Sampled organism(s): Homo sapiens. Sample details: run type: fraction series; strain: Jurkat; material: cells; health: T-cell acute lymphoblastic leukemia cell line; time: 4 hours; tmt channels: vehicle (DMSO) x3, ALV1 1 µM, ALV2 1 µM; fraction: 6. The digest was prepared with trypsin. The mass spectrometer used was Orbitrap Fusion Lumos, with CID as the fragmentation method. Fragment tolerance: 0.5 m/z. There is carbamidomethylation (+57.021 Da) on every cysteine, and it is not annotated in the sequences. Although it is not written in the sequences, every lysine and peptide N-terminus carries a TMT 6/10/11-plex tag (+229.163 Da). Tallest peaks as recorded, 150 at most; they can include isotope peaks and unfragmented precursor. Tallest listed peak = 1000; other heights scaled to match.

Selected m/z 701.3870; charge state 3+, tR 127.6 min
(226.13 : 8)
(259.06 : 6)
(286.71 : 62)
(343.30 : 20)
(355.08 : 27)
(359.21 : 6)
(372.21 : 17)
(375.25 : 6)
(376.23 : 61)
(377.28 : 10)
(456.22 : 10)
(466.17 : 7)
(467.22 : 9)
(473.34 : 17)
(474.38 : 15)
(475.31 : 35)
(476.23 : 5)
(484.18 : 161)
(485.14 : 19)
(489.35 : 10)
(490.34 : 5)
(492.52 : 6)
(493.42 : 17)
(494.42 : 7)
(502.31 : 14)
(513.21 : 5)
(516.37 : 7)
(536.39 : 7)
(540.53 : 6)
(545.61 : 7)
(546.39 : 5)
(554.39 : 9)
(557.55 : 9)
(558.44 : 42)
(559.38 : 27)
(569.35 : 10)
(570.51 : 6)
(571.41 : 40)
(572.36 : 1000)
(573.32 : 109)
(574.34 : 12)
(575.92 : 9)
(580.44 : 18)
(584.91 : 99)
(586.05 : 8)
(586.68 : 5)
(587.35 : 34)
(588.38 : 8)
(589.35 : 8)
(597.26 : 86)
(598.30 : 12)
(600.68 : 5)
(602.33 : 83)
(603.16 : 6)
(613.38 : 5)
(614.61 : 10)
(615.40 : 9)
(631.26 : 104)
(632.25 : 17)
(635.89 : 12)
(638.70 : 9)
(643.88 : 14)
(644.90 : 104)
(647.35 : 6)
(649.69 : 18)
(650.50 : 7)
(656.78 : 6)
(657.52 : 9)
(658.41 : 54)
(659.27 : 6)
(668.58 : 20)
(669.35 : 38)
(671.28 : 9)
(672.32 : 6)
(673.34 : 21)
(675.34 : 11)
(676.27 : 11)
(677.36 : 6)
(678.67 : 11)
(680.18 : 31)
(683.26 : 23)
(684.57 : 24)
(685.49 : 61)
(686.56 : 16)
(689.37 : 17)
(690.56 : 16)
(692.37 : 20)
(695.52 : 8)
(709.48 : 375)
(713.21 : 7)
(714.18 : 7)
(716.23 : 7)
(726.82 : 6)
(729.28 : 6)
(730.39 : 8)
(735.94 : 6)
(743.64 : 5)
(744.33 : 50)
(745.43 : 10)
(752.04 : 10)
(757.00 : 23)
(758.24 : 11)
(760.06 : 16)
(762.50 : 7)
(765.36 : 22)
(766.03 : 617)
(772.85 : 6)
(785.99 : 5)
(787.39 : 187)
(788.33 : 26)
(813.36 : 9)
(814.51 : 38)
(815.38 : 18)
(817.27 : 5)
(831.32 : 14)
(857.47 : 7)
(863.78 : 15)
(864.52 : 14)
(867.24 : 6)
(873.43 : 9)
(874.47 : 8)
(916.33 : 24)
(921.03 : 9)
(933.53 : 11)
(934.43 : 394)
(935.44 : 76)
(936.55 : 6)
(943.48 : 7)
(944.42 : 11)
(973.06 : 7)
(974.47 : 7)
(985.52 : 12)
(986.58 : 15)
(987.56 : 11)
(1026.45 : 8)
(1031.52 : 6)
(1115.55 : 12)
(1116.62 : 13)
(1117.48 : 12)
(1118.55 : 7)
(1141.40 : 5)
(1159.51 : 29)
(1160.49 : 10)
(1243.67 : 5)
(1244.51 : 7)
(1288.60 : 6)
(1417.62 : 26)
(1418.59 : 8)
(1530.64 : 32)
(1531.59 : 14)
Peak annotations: 286.71: y3 2+; 343.30: y4 2+; 376.23: y1; 377.28: y1 isotope; 475.31: y2; 476.23: y2 isotope; 571.41: b8-H2O 2+; 572.36: y3; 573.32: y3 isotope; 584.91: y8 2+; 587.35: b3; 588.38: b3 isotope; 644.90: b9 2+; 685.49: y4; 686.56: y4 isotope; 709.48: b10 2+; 757.00: b11-H2O 2+; 766.03: b11 2+; 787.39: b5; 788.33: b5 isotope; 814.51: y5; 815.38: y5 isotope; 934.43: b6; 935.44: b6 isotope; 1159.51: b8; 1160.49: b8 isotope; 1417.62: b10; 1418.59: b10 isotope; 1530.64: b11; 1531.59: b11 isotope
Ranked matches:
#1 EEVAEFPQEELPVK: 0.99
PTMs: only the fixed ones
Chemical formula: C90[13C]8H154N18[15N]2O30
Precursor error: +2.0 ppm
Share of listed intensity explained: 66%
Bonds covered: 9 of 13
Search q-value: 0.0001
Taxon: Homo sapiens
Precursor neutral mass: 2101.139 Da
Order not shown by the fragments: E1-V3, A4-E5, P7-Q8